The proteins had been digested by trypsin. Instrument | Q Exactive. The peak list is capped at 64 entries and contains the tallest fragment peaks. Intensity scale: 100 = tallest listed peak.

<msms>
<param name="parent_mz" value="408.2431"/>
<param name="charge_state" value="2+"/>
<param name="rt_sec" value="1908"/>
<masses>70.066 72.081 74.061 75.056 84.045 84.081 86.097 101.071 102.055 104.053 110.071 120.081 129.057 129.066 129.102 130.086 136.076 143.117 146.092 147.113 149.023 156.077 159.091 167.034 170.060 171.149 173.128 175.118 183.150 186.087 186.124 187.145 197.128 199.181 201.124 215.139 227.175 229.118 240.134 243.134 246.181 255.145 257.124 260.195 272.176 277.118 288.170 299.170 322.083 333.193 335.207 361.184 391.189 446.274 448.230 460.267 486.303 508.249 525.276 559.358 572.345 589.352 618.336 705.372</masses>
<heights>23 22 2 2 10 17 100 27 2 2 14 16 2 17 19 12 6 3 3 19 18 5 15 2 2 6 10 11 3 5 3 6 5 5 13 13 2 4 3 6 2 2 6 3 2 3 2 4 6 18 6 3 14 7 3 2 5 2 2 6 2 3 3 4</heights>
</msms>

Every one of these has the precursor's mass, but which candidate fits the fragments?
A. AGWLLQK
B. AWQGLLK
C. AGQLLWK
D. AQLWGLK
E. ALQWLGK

Candidate C.

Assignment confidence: confident
Annotation: 147.113 [y(1)] | 333.193 [y(2)] | 446.274 [y(3)] | 559.358 [y(4)] | 129.066 [b(2)] | 257.124 [b(3)] | 129.102 [y(1)-H2O] | 130.086 [y(1)-NH3] | 101.071 [a(2)] | 299.170 [int. GQL] | 84.045 [immonium Q-NH3] | 84.081 [immonium K-NH3] | 86.097 [immonium L/I] | 159.091 [immonium W]